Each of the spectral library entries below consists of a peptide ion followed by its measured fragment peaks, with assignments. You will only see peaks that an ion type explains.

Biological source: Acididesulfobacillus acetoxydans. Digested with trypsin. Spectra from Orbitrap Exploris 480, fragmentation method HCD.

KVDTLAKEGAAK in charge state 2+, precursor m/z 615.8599
101.108 9 a(1)
129.103 100 y(1)-H2O
130.087 5 y(1)-NH3
147.114 15 y(1)
218.151 11 y(2)
228.172 8 b(2)
343.200 15 b(3)
346.213 9 y(4)
457.244 7 y(5)-H2O
475.250 9 y(5)
502.277 17 y(10)++
542.805 5 b(11)++
551.814 28 y(11)++
557.333 7 b(5)
603.351 13 y(6)
606.861 27 precursor-H2O++
607.349 39 precursor-NH3++
628.368 7 b(6)
674.387 33 y(7)
787.470 14 y(8)
885.501 6 b(8)
888.522 27 y(9)
985.531 7 y(10)-H2O
1003.548 78 y(10)
1013.565 8 b(10)
1084.602 12 b(11)
1102.614 40 y(11)
Match probability: 99%

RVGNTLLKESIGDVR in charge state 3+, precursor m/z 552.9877
120.082 77 b(2)-NH3++
175.120 34 y(1)
274.189 100 y(2)
446.237 18 y(4)
506.302 14 b(9)++
528.294 34 b(5)
641.378 58 b(6)
646.353 41 y(6)
692.386 25 b(13)++
754.462 56 b(7)
775.400 53 y(7)
903.494 25 y(8)
Match probability: 99%

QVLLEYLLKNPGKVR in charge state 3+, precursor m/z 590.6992
136.076 47 Y immonium
200.141 50 a(2)
355.273 28 int LLK
556.364 66 y(5)
584.693 71 precursor-H2O+++
585.024 100 precursor-NH3+++
594.371 40 y(10)++
658.890 63 y(11)++
670.406 46 y(6)
715.432 47 y(12)++
771.977 62 y(13)++
772.478 71 y(13)++ 13C
798.496 41 y(7)
Match probability: 99%

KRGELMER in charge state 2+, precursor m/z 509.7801
102.056 6 E immonium
112.088 4 R-NH3 immonium
158.093 4 y(1)-NH3
175.120 46 y(1)
268.179 9 b(2)-NH3
285.205 7 b(2)
287.138 4 y(2)-NH3
445.732 15 y(7)++
471.271 7 b(4)
500.774 20 precursor-H2O++
501.266 100 precursor-NH3++
548.286 13 y(4)
715.396 11 b(6)
734.352 33 y(6)
816.441 9 a(7)
844.436 35 b(7)
873.434 8 y(7)-NH3
Match probability: 99%